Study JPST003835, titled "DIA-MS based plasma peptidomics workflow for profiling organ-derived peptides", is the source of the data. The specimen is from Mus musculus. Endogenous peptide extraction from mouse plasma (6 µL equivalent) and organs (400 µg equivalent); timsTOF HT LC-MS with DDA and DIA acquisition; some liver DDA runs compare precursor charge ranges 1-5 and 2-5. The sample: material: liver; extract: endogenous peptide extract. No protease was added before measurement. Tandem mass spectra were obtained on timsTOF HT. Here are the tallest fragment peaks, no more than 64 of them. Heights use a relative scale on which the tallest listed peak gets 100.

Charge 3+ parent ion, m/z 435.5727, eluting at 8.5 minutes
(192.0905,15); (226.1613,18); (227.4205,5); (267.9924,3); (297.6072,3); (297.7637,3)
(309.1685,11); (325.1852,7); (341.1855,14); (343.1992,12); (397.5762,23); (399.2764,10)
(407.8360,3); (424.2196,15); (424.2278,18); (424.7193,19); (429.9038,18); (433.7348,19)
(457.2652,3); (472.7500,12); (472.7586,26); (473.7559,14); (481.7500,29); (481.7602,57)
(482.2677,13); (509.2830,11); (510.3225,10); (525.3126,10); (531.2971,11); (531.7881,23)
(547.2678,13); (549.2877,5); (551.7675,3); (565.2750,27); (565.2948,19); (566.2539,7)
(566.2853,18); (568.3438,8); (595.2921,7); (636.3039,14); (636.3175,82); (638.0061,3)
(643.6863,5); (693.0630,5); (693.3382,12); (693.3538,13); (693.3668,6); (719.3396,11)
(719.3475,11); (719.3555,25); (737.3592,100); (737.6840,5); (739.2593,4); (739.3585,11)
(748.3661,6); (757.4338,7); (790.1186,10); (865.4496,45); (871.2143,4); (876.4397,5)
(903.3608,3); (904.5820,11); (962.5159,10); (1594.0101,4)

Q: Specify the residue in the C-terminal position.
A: R = arginine.

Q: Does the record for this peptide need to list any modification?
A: Modifications to report: none.

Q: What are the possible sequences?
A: DKVPKTAENFR
Reliability: very high
Other possibilities: none

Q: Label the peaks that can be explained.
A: 325.1852: b3-H2O, 343.1992: b3, 424.2278: y7-H2O 2+, 424.7193: y7-NH3 2+, 472.7500: y8-H2O 2+, 481.7602: y8 2+, 531.2971: y9 2+, 547.2678: y4-H2O, 565.2750: y4, 568.3438: b5, 636.3039: y5, 719.3475: y6-H2O, 737.3592: y6, 865.4496: y7, 962.5159: y8

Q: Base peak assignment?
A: m/z 737.3592 is labelled y6, which refers to the last 6 residues (TAENFR), charge 1+.

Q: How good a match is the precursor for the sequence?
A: Referenced to the computed m/z of 435.5701, the error is +6.0 ppm.

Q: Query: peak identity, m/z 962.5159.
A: Peak at m/z 962.5159, assigned y8: the last 8 residues (PKTAENFR), charge 1+.

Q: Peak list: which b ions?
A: b3 and b5.